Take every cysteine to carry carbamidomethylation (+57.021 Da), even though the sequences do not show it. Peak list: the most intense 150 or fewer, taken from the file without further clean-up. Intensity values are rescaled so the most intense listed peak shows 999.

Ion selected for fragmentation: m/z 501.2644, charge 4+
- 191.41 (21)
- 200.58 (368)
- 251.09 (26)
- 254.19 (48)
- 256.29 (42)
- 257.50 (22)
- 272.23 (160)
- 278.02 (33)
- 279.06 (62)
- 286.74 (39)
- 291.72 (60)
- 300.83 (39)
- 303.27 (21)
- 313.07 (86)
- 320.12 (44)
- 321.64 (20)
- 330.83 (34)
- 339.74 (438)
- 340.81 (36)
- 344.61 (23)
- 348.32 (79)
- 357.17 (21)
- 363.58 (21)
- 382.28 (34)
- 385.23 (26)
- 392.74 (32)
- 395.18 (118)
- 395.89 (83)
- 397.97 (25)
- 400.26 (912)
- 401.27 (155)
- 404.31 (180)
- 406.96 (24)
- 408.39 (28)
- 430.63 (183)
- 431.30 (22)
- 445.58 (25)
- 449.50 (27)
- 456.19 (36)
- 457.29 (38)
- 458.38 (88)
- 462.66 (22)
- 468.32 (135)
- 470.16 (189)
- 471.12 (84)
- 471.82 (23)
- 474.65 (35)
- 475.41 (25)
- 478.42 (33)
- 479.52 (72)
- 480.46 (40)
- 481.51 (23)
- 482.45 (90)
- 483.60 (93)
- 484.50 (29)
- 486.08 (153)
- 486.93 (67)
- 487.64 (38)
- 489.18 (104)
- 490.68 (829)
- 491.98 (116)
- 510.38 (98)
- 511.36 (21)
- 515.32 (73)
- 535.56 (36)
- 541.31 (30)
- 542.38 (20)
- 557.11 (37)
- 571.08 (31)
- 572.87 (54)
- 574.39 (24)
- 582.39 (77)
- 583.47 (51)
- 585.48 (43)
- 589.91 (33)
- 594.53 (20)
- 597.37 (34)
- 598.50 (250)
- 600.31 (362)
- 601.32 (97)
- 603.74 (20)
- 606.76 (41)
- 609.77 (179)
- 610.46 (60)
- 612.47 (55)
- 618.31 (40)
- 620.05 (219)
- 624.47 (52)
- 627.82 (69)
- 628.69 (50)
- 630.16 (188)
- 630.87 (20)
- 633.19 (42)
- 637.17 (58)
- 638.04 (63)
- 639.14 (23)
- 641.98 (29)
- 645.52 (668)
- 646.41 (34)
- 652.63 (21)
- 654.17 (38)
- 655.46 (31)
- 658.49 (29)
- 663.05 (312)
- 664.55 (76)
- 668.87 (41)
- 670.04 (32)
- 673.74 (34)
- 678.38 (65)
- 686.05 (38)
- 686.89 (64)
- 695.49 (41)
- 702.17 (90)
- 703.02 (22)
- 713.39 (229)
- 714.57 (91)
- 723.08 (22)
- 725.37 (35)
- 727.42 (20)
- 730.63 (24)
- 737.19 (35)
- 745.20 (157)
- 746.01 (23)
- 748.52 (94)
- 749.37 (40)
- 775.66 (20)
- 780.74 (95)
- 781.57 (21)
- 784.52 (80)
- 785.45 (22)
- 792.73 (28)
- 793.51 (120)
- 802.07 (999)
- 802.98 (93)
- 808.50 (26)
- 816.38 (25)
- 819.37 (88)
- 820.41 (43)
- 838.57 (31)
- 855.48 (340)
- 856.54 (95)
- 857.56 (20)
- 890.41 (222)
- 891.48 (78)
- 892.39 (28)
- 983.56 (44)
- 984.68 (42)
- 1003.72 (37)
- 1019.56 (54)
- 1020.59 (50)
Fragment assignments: 303.27 = y2 +RK, 400.26 = y3 +P, 200.58 = y3++, 515.32 = y4 +D, 678.38 = y5 +Y, 339.74 = y5++, 404.31 = y6++ +E, 1019.56 = y8 +PD, 510.38 = y8++, 609.77 = y10++ +AK, 645.52 = y11++ +A, 430.63 = y11+++, 702.17 = y12++ +L, 468.32 = y12+++, 630.16 = y16+++, 600.31 = b5, 713.39 = b6 +L, 784.52 = b7 +A, 855.48 = b8 +A, 983.56 = b9 +K, 598.50 = b11++ +PD, 663.05 = b12++ +E, 802.07 = b14++ +YD, 401.27 = y3 13C, 601.32 = b5 13C, 714.57 = b6 13C, 785.45 = b7 13C, 856.54 = b8 13C
Suggested sequence: [Carbamyl]-AVRETLAAKPDEYDPRK
ID confidence: likely

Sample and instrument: The sample derives from Bacillus subtilis subsp. subtilis str. 168. Sample details: strain: 168 trp+; material: cells; extract: Lys-C digest; method: LTQ Orbitrap Elite, CID. Spectra were acquired by CID fragmentation. Low-resolution MS/MS; allow 0.5 m/z on fragment masses.